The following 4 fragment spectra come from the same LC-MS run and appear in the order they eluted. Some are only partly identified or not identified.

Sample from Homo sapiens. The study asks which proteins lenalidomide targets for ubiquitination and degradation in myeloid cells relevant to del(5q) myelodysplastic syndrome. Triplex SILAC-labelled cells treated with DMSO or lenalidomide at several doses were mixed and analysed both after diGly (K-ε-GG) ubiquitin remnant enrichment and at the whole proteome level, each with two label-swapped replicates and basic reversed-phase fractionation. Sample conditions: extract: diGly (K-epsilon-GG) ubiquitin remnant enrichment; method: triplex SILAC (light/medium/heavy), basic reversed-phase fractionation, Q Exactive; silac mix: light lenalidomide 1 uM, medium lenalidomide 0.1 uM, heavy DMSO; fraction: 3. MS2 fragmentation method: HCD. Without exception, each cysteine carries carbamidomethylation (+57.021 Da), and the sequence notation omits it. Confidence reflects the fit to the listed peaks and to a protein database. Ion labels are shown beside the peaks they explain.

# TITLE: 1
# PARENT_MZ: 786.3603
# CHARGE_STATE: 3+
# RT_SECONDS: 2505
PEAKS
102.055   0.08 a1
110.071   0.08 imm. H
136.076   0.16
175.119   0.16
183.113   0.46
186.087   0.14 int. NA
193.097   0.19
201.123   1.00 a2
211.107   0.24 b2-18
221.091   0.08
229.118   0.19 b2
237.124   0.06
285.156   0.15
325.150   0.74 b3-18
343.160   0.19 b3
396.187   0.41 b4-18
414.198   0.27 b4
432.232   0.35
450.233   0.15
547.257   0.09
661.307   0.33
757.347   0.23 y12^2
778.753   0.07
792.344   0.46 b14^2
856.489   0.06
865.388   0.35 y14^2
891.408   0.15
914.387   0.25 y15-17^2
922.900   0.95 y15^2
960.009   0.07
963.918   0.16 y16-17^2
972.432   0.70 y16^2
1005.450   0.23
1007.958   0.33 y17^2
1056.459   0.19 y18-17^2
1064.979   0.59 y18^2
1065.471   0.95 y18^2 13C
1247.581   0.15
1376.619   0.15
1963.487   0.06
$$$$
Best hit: EVNAVDSEHEKN(deam)VMNDAWRL
Confidence: moderate, 75%
Could also be: EVNAVDSEHEKNVMN(deam)DAWRL - very low, 15%
Localization is not certain.
Protein match: Insulin-degrading enzyme (IDE, P14735) | Location: 182-201 | Neutral mass: 2356.059 Da

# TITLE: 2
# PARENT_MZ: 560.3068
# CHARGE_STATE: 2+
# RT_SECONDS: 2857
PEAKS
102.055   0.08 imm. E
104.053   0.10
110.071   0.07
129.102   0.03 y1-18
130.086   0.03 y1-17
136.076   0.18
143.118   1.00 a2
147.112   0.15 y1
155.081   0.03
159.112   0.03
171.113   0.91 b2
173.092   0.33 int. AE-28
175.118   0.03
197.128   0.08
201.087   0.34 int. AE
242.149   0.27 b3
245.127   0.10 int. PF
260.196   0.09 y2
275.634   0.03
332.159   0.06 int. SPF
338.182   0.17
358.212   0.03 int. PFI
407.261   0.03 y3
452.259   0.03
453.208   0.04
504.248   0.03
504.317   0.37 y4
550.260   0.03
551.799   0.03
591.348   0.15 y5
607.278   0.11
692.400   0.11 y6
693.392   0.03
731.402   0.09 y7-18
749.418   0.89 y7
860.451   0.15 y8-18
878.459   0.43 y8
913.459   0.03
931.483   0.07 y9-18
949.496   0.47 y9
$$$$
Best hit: GLAEGTSPFIK
Confidence: very high, 99%
Could also be: none found
Protein match: Non-receptor tyrosine-protein kinase TYK2 (TYK2, P29597) | Location: 746-756 | Neutral mass: 1118.599 Da

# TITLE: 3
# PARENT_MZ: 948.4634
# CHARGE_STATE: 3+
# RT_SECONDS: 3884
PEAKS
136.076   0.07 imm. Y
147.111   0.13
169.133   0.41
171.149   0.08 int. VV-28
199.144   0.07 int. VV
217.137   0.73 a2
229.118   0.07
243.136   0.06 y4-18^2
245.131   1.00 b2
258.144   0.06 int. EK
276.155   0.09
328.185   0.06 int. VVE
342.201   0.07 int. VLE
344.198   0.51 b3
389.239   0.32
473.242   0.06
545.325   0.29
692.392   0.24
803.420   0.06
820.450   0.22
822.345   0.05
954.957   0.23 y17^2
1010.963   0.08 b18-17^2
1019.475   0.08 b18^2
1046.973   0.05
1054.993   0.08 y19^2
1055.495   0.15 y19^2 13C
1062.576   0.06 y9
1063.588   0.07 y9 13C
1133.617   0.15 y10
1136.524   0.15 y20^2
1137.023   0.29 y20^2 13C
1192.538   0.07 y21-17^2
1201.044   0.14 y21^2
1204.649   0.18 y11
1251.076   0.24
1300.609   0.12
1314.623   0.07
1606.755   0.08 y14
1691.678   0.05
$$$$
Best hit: LMVVEYAESTNNCQAAKQFGVLEKN
Confidence: high, 90%
Could also be: none found
Protein match: Pogo transposable element with KRAB domain (POGK, Q9P215) | Location: 206-230 | Neutral mass: 2842.368 Da

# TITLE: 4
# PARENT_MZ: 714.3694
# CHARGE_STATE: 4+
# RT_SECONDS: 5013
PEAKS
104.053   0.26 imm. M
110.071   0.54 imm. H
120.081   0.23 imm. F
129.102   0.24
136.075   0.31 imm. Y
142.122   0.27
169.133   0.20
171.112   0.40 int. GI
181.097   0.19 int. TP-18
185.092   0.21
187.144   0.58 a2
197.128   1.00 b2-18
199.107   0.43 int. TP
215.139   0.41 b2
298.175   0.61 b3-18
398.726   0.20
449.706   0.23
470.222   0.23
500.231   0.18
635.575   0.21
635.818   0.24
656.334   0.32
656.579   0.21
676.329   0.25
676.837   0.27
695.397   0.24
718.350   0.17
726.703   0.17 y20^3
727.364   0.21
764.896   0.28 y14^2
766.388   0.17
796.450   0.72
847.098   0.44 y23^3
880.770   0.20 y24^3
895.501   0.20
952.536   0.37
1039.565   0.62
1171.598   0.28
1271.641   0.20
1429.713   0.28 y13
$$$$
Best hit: LTTPTYGDLNHLVSLTM(ox)SGITTSLRF
Confidence: low, 60%
Could also be: none found
Neutral mass: 2853.448 Da